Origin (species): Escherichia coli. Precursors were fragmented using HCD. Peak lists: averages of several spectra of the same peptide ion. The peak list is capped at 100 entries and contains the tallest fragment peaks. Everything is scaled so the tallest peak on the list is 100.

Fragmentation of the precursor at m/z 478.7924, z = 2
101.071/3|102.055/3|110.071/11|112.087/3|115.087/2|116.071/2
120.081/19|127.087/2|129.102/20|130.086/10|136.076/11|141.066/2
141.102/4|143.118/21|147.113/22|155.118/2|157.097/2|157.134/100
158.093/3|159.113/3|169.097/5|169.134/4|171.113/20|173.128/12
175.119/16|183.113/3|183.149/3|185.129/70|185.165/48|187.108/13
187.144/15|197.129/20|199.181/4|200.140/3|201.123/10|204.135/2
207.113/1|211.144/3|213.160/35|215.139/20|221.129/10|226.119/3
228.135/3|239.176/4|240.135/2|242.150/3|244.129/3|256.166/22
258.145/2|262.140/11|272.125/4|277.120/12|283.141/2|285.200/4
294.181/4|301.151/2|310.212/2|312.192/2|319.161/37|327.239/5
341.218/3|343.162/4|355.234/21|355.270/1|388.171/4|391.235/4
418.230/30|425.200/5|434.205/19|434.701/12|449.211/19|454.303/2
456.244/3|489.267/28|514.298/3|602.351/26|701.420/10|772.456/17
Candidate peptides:
1) ALAVLAVGDK (prob. 0.99)
Modifications: none
Chemical formula: C43H77N11O13
Share of listed intensity explained: 64%
Source protein: Fructose-1,6-bisphosphatase 1 class 2 (glpX, P0A9C9)
Protein positions: 100-109
Protein's organism: Escherichia coli
Stretches of unproven order: A1-L2
Fragment annotation: 157.13 (a2); 185.13 (b2); 185.17 (internal VL-CO); 319.16 (y3); 213.16 (internal VL); 418.23 (y4); 489.27 (y5); 602.35 (y6); 256.17 (b3); 147.11 (y1); 143.12 (internal AV-CO); 355.23 (b4); 129.10 (y1-H2O); 171.11 (internal AV); 772.46 (y8); 262.14 (y2); 130.09 (y1-NH3); 701.42 (y7); 327.24 (a4); 343.16 (internal AVGD); 272.13 (internal VGD); 244.13 (y2-H2O); 341.22 (internal LAVG); 228.14 (internal AVG); 301.15 (y3-H2O); 157.10 (internal VG)